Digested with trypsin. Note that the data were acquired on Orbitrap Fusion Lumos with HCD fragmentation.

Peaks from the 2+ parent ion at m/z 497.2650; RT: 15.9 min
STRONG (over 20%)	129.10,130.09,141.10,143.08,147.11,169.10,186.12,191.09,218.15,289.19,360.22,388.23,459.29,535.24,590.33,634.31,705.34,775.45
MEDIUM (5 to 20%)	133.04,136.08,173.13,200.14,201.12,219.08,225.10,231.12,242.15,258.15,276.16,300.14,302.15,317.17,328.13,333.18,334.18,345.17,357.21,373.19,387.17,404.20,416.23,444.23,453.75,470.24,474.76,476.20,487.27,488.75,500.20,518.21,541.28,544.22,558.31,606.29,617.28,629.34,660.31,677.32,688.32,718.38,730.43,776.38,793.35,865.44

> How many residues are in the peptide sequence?
9 amino acid residues.

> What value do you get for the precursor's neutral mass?
Computed: 992.515 Da. Method: (m/z − 1.00728) × 2.

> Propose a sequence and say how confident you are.
SMK[+57.0215]MVAAAK (90%)

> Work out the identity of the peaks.
y1-H2O 129.10 | y1-NH3 130.09 | int(AA) 143.08 | y1 147.11 | a2 191.09 | y2-H2O 200.14 | y2-NH3 201.12 | y2 218.15 | b2 219.08 | int(MV) 231.12 | int(VAA) 242.15 | y3 289.19 | int(MVA) 302.15 | int(MK[+57.0215]) 317.17 | y4 360.22 | int(MVAA) 373.19 | b3-NH3 387.17 | y7 2+ 388.23 | b3 404.20 | int(K[+57.0215]MV) 416.23 | y8 2+ 453.75 | y5 459.29 | int(K[+57.0215]MVA) 487.27 | parent-NH3 2+ 488.75 | b4-NH3 518.21 | b4 535.24 | y6 590.33 | b5-NH3 617.28 | b5 634.31 | b6-NH3 688.32 | b6 705.34 | y7 775.45 | b7 776.38

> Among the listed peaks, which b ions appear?
b2, b3, b4, b5, b6 and b7.

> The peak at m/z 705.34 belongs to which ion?
The peak at m/z 705.34 is b6: the first 6 residues (SMKMVA), charge 1+.